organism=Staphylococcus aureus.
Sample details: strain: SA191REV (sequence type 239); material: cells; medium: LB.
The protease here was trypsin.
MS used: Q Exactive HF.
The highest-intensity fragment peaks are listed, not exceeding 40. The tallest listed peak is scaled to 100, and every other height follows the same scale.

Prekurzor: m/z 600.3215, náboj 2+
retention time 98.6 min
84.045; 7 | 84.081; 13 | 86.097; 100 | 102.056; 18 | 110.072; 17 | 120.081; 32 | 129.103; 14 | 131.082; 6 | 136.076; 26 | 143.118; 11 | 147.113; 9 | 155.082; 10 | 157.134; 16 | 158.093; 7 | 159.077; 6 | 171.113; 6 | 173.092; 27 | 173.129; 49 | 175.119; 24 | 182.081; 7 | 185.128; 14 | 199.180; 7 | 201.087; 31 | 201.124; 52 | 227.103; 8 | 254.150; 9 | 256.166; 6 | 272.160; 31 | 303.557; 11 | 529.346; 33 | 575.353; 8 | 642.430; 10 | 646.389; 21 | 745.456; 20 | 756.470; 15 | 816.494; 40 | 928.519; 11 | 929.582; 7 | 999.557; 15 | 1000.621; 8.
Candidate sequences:
* AEAGDNIGALLR: 99%
PTMs: none
Molecular formula: C50H86N16O18
Explained intensity: 39%
Bond coverage: 6 of 11
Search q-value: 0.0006
Protein: Elongation factor Tu (tuf, P64028)
Position in protein: 269-280
Protein's organism: Staphylococcus aureus
Precursor neutral mass: 1198.628 Da
Cleavage: one end was not made by the enzyme
Order not shown by the fragments: A1-E2, G4-D5, G8-L11
Fragment matches:
y1 +R	175.119
y5	529.346
y6 +I	642.430
y7 +N	756.470
y9 +GD	928.519
y10 +A	999.557
b2 +AE	201.087
y1-NH3	158.093
a2	173.092
imm E-H2O	84.045
imm L/I	86.097
imm E	102.056